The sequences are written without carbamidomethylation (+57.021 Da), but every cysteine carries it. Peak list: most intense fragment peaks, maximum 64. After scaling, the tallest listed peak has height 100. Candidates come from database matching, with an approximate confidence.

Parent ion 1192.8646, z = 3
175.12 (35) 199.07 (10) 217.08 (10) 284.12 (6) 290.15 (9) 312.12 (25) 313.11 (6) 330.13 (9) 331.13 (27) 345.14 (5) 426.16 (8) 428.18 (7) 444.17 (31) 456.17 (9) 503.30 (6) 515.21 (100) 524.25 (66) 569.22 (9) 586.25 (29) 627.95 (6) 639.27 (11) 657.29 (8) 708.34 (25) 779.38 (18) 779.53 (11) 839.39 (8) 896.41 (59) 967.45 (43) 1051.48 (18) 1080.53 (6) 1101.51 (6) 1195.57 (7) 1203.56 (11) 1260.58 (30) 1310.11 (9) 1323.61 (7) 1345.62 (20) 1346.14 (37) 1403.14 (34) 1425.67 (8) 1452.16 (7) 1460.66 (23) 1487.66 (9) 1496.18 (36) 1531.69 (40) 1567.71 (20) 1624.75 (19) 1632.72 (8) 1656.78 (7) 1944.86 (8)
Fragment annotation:
- 175.12: y1
- 290.15: y2
- 524.25: y4
- 639.27: y5
- 839.39: y7
- 896.41: y8
- 967.45: y9
- 1080.53: y10
- 1323.61: y12
- 1944.86: y17
- 1101.51: y19 2+
- 1203.56: y21 2+
- 1260.58: y22 2+
- 1310.11: y23 2+
- 1345.62: y24 2+
- 1403.14: y25 2+
- 1460.66: y26 2+
- 1496.18: y27 2+
- 1531.69: y28 2+
- 330.13: b3
- 444.17: b4
- 515.21: b5
- 586.25: b6
- 657.29: b7
- 1632.72: b16
- 1452.16: y26-NH3 2+
- 1487.66: y27-NH3 2+
- 312.12: b3-H2O
- 426.16: b4-H2O
- 569.22: b6-NH3
- 199.07: internal SE-H2O
- 217.08: internal SE
- 313.11: internal SEN-H2O
- 331.13: internal SEN
- 345.14: internal TEN
Likeliest peptide: (ac)-ASENAAADDAVNGFTRPEMYTENLAGTVDAYDR
Match confidence: very high, 99%
Could also be: -
PTMs: acetylation on the N-terminus | Formula: C150H226N42O58S | Bond coverage: 21 of 32 | Precursor neutral mass: 3575.572 Da | Residues whose order the peaks leave open: A1-E3, G13-F14, T15-R16, P17-T21, E22-N23, T27-V28, A30-Y31

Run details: The sample derives from Cajanus cajan. Sample details: material: leaf. Protease used: trypsin. The experiment used Q Exactive HF as its mass spectrometer.